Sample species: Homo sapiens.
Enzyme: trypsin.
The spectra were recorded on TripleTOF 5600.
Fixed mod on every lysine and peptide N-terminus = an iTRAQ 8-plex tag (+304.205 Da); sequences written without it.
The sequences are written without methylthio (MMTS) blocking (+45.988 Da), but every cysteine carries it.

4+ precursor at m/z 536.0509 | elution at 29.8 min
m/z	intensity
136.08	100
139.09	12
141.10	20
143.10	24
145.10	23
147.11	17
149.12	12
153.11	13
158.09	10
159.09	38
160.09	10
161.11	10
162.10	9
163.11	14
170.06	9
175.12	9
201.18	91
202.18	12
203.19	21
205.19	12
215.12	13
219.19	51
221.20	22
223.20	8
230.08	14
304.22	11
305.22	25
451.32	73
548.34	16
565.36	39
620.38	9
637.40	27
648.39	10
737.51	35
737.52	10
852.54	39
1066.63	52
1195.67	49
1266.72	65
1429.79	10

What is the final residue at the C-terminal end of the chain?
Residue: lysine (K).

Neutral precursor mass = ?
2140.174 Da, i.e. (m/z − 1.00728) × 4.

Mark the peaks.
451.32 [y1 +K], 565.36 [y2 +N], 737.51 [b1 +K], 852.54 [b2 +D], 1066.63 [b4 +VD], 1195.67 [b5 +E], 1266.72 [b6 +A], 1429.79 [b7 +Y], 548.34 [y2-NH3], 136.08 [immonium Y], 305.22 [intact tag]

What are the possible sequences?
KDVDEAYM(ox)NK - near certain, 99%

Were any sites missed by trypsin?
Missed after K1; count 1.